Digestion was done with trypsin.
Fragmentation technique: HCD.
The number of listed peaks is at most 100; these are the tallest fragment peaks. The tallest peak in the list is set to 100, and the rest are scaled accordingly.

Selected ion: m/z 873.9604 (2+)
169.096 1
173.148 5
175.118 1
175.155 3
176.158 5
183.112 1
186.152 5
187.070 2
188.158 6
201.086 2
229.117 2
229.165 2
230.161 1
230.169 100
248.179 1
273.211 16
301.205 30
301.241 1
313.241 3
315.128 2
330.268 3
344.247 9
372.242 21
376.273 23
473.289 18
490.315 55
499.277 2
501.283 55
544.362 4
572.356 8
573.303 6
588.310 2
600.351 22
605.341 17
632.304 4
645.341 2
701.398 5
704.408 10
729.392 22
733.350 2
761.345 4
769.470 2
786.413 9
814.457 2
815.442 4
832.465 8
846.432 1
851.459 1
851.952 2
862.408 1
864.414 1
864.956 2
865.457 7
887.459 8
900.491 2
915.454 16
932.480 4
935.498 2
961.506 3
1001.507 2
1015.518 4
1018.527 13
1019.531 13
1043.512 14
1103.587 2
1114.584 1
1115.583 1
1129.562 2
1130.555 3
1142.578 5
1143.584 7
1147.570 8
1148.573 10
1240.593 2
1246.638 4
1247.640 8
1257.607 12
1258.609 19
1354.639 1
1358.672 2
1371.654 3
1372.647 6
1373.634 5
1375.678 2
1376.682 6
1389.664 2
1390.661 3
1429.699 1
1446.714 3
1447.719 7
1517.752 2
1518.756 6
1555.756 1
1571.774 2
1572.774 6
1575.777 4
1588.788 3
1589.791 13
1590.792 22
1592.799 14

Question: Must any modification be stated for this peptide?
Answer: Yes, the peptide has a TMT 6/10/11-plex tag on the N-terminus and a TMT 6/10/11-plex tag on K12.

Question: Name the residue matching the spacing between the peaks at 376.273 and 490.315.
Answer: The match is asparagine (N): gap 114.042, residue mass 114.043.

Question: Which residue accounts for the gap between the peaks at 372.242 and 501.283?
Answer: Here the gap is 129.041, a match for glutamate (E) with its residue mass of 129.043.

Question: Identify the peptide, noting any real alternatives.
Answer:
1. (tmt)-AAEVEGEQVDNK(tmt) - near certain, 99%

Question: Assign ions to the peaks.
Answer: 230.169 = intact tag, 501.283 = b3, 490.315 = y2, 301.205 = b1, 376.273 = y1, 600.351 = b4, 729.392 = b5, 372.242 = b2, 473.289 = a3, 605.341 = y3, 915.454 = b7, 273.211 = a1, 1043.512 = b8, 1019.531 = y7+i, 1018.527 = y7, 1257.607 = b10, 704.408 = y4, 1148.573 = y8+i, 786.413 = b6, 344.247 = a2, 572.356 = a4, 1147.570 = y8, 832.465 = y5, 887.459 = a7, 701.398 = a5, 1142.578 = b9, 1015.518 = a8, 1246.638 = y9, 815.442 = y5-NH3, 1446.714 = y11, 1371.654 = b11, 961.506 = y6, 315.128 = int. GEQ, 201.086 = int. AE, 814.457 = y5-H2O, 1375.678 = y10, 187.070 = int. EG, 588.310 = y3-NH3, 864.956 = p-H2O(2+), 1129.562 = y8-H2O, 1001.507 = y7-NH3, 229.117 = int. EV, 1115.583 = a9+i, 1114.584 = a9, 1429.699 = y11-NH3

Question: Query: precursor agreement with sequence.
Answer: Calculated m/z: 873.9673; error: -7.9 ppm.

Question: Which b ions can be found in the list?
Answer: b1, b2, b3, b4, b5, b6, b7, b8, b9, b10 and b11.

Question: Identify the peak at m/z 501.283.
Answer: What appears at m/z 501.283 is b3, namely the first 3 residues (AAE), charge 1+.